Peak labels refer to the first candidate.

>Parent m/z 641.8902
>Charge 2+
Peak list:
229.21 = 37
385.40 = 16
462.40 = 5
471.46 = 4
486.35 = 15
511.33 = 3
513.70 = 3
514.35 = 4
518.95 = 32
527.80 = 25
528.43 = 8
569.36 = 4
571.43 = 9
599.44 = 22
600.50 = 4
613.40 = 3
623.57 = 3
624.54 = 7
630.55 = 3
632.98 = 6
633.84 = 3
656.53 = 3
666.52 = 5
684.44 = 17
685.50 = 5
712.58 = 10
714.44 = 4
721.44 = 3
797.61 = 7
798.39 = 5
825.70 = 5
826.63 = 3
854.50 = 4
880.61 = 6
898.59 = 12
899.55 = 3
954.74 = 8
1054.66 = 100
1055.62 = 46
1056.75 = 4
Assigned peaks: 229.21: y2 | 385.40: y3 | 486.35: y4 | 599.44: y5 | 712.58: y6 | 825.70: y7 | 954.74: y8 | 571.43: b6 | 684.44: b7 | 797.61: b8 | 898.59: b9 | 1054.66: b10 | 527.80: b10 2+ | 666.52: b7-H2O | 880.61: b9-H2O | 518.95: b10-H2O 2+ | 656.53: a7 | 632.98: precursor-H2O 2+ | 600.50: y5 iso1 | 685.50: b7 iso1 | 826.63: y7 iso1 | 899.55: b9 iso1 | 1055.62: b10 iso1
Best match: ASGIELIITRPL
Probability correct: 0.99
Close rivals: none close
Calculated mass: 1281.7656 Da | Cleavages seen: 7 of 11 | Residues the ladder does not order: A1-I4, P11-L12

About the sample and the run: The study's record names Bathymodiolus thermophilus and Bathymodiolus azoricus. Recorded for this sample: material: gill tissue. enzyme=trypsin. Fragments were measured at unit resolution, so match them within 0.5 m/z.